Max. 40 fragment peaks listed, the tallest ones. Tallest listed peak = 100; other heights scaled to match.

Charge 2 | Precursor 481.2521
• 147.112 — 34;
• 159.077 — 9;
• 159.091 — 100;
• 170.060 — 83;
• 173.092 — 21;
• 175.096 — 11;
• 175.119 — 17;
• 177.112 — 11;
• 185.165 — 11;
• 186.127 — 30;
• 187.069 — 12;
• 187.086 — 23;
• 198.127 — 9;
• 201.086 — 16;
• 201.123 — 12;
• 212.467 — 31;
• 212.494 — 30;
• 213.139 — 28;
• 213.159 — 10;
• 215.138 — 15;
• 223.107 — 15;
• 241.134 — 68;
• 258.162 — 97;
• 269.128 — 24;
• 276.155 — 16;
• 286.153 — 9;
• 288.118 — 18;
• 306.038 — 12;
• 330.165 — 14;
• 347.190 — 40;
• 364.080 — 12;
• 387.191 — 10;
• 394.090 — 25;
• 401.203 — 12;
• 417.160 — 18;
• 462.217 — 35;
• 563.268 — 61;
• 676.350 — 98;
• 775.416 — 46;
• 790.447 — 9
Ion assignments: 147.11 is y1 | 276.16 is y2 | 347.19 is y3 | 462.22 is y4 | 563.27 is y5 | 676.35 is y6 | 775.42 is y7 | 286.15 is b2 | 330.17 is y3-NH3 | 258.16 is a2 | 159.08 is internal-DA-CO | 173.09 is internal-AE-CO | 185.17 is internal-VI-CO | 187.07 is internal-DA | 201.09 is internal-AE | 213.16 is internal-VI | 215.14 is internal-IT | 288.12 is internal-TDA | 401.20 is internal-ITDA | 417.16 is internal-TDAE | 159.09 is imm W
Call: WVITDAEK
ID confidence: 99%
Mods: none | Molecular formula: C44H68N10O14 | Monoisotopic mass: 960.4916 Da | Precursor error: -2.1 ppm | Explained intensity: 60% | Bonds covered: 7 of 7 | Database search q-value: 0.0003 | Source protein: Nuclear receptor-interacting protein 1 (NRIP1, P48552) | Precursor neutral mass: 960.490 Da

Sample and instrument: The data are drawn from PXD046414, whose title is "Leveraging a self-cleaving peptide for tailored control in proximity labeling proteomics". Sample: Homo sapiens. Experimental condition: material: cells; extract: streptavidin pull-down of biotinylated proteins. The protease here was trypsin. For these measurements the instrument was Q Exactive HF. Fragment peaks have been charge-reduced to 1+ wherever their charge could be determined.